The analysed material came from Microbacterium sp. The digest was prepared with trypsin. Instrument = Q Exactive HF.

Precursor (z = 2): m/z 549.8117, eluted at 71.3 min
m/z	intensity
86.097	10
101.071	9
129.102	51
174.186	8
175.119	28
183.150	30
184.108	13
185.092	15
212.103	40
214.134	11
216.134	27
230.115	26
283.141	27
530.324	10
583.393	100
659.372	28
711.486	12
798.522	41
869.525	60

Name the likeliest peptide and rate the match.
QTPIEEIIR [99%]

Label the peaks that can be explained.
86.097: immonium L/I; 101.071: a1; 175.119: y1; 212.103: b2-18; 230.115: b2; 530.324: y4; 659.372: y5; 869.525: y7